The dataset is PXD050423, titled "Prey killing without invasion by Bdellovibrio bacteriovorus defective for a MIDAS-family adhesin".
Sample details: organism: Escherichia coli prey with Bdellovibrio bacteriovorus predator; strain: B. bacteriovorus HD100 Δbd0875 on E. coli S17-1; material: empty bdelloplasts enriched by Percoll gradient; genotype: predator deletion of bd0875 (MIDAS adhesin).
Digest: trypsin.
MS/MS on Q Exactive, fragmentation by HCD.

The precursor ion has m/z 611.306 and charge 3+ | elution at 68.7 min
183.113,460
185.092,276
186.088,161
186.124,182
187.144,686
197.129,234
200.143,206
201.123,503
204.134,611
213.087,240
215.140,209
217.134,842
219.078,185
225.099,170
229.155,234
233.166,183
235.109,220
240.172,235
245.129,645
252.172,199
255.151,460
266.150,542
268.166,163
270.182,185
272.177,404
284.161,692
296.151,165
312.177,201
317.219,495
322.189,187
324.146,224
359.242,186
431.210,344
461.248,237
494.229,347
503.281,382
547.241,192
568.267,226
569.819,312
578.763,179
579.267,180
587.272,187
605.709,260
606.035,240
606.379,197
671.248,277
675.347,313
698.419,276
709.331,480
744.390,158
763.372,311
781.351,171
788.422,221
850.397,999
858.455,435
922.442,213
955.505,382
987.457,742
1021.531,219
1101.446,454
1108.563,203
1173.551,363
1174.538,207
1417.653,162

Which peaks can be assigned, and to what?
  204.134 y2 +GK
  317.219 y3 +L
  503.281 y5 +GE
  763.372 y7 +ME
  850.397 y8 +S
  987.457 y9 +H
  494.229 y9^2+
  1173.551 y10 +W
  587.272 y10^2+
  1417.653 y12 +PF
  709.331 y12^2+
  201.123 b2 +VT
  186.124 y2-18
  578.763 y10-17^2+
  183.113 b2-18
  284.161 b3-18
  431.210 int. PFW
  568.267 int. PFWH
  579.267 y10-17^2+ isotope

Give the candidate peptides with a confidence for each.
VTTIPFWHSMEGELGK
Confidence in the match: very strong